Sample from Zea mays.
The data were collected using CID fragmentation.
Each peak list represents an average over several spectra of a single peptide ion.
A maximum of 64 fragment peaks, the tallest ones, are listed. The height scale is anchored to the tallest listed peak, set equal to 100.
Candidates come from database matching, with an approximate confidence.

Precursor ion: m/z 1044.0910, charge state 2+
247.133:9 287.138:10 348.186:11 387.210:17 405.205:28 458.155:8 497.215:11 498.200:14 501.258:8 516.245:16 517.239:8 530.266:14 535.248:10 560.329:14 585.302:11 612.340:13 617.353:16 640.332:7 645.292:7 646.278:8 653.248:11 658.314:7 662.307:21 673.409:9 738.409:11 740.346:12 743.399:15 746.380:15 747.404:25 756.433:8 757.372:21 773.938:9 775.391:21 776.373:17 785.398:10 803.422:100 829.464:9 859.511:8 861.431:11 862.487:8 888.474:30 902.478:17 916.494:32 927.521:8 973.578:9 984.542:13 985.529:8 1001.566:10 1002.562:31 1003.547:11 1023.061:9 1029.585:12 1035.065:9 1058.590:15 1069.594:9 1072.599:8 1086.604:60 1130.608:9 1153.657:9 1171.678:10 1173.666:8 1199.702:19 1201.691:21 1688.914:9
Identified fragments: 560.329 is y6, 617.353 is y7, 746.380 is y8, 803.422 is y9, 916.494 is y10, 1029.585 is y11, 1086.604 is y12, 1199.702 is y13, 247.133 is b2, 405.205 is b4, 662.307 is b6, 775.391 is b7, 888.474 is b8, 1001.566 is b9, 1058.590 is b10, 1171.678 is b11, 785.398 is y9-H2O, 1069.594 is y12-NH3, 387.210 is b4-H2O, 516.245 is b5-H2O, 645.292 is b6-NH3, 757.372 is b7-H2O, 984.542 is b9-NH3, 1153.657 is b11-H2O, 747.404 is a7, 1035.065 is prec-H2O^2, 517.239 is b5-H2O 13C, 985.529 is b9-NH3 13C
Shortlist: {"FVGTEQILLGLIGEGTGIAAK": "almost certain"}
Elemental formula: C95H159N23O29; Monoisotopic mass: 2086.1674 Da; Intensity explained: 59%; Backbone bonds with an ion: 12 of 20; Stretches of unproven order: F1-V2, G3-T4, E5-Q6, T16-K21